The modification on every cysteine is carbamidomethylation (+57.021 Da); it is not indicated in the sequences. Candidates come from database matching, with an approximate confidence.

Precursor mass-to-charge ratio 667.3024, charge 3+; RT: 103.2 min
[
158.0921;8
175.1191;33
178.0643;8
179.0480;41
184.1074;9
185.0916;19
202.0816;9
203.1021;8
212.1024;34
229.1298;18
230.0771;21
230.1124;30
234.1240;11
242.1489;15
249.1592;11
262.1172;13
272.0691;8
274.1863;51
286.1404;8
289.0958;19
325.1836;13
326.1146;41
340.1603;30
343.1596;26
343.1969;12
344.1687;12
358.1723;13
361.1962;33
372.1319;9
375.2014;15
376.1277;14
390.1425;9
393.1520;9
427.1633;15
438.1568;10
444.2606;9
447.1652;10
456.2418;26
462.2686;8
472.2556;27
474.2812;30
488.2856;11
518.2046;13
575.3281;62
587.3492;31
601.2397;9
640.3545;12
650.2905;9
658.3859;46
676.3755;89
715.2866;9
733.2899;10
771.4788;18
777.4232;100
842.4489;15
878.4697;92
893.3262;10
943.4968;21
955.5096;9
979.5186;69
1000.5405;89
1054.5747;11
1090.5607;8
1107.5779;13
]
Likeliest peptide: AGTQCTNCQTTTTTLWR (very high)
PTMs: only the fixed ones; Precursor mass error: -1.7 ppm; Backbone bonds with an ion: 13 of 16; Source protein: Erythroid transcription factor (GATA1, P15976); Location: 254-270; Species: Homo sapiens; Neutral mass: 1998.885 Da
Ion assignments:
- 158.0921: y1-NH3
- 175.1191: y1
- 185.0916: internal-TT-H2O
- 203.1021: internal-TT
- 212.1024: b3-H2O
- 229.1298: y3-NH3 2+
- 230.1124: b3
- 289.0958: internal-QC
- 340.1603: b4-H2O
- 344.1687: y2-NH3
- 358.1723: b4
- 361.1962: y2
- 372.1319: internal-TQC-H2O
- 376.1277: internal-CTN
- 390.1425: internal-TQC
- 447.1652: internal-GTQC
- 474.2812: y3
- 518.2046: b5
- 575.3281: y4
- 601.2397: b6-H2O
- 676.3755: y5
- 715.2866: b7-H2O
- 733.2899: b7
- 777.4232: y6
- 878.4697: y7
- 893.3262: b8
- 979.5186: y8
- 1090.5607: y9-NH3
- 1107.5779: y9

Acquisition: The sample was prepared from Homo sapiens. Experimental condition: strain: K562; treatment: none (nuclear proteome); extract: nuclear extract, FASP digest; method: label-free, SAX fractionation; fraction: SAX pH 11. Proteolytic enzyme: trypsin. MS2 fragmentation method: HCD.